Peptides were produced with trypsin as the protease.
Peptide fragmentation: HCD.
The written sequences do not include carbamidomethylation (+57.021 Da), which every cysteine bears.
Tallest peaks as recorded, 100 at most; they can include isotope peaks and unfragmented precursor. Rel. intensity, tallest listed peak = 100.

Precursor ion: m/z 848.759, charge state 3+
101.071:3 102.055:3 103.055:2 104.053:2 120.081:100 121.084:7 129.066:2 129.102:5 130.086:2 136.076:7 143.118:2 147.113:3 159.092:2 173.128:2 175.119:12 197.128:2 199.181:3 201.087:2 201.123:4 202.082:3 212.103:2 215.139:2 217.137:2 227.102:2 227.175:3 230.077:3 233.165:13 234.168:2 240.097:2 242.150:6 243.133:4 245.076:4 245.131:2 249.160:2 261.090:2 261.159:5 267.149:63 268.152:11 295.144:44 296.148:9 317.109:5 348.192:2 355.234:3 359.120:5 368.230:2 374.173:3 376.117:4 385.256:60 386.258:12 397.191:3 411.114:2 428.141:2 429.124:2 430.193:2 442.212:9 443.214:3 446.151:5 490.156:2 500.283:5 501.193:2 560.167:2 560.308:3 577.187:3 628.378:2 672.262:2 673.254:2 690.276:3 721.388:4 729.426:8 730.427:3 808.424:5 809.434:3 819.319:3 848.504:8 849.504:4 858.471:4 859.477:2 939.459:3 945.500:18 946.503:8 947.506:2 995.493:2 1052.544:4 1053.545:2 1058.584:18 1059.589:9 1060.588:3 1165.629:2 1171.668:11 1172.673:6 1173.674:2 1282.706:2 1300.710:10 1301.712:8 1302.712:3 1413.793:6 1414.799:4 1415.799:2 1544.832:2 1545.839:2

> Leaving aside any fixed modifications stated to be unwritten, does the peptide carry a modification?
Modifications to report: none.

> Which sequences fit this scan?
FFFLSNDEMLEILSETKDPLR, probability 99%

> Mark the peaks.
102.055 = E immonium | 104.053 = M immonium | 120.081 = F immonium | 121.084 = F immonium iso1 | 173.128 = LS-CO internal | 175.119 = y1 | 199.181 = IL-CO internal | 201.123 = LS internal | 202.082 = SN internal | 215.139 = LE-CO internal | 217.137 = ML-CO internal | 227.175 = IL internal | 230.077 = ND internal | 233.165 = FL-CO internal | 234.168 = FL-CO internal iso1 | 243.133 = LE internal | 245.076 = DE internal | 245.131 = ML internal | 261.090 = EM internal | 261.159 = FL internal | 267.149 = a2 | 268.152 = a2 iso1 | 295.144 = b2 | 296.148 = b2 iso1 | 317.109 = SND internal | 348.192 = FLS internal | 359.120 = NDE internal | 368.230 = y3-NH3 | 374.173 = EML internal | 376.117 = DEM internal | 385.256 = y3 | 386.258 = y3 iso1 | 430.193 = LSND internal | 442.212 = b3 | 443.214 = b3 iso1 | 446.151 = SNDE internal | 490.156 = NDEM internal | 500.283 = y4 | 628.378 = y5 | 729.426 = y6 | 730.427 = y6 iso1 | 858.471 = y7 | 859.477 = y7 iso1 | 945.500 = y8 | 946.503 = y8 iso1 | 947.506 = y8 iso2 | 995.493 = y17++ | 1058.584 = y9 | 1059.589 = y9 iso1 | 1060.588 = y9 iso2 | 1171.668 = y10 | 1172.673 = y10 iso1 | 1173.674 = y10 iso2 | 1282.706 = y11-H2O | 1300.710 = y11 | 1301.712 = y11 iso1 | 1302.712 = y11 iso2 | 1413.793 = y12 | 1414.799 = y12 iso1 | 1415.799 = y12 iso2 | 1544.832 = y13 | 1545.839 = y13 iso1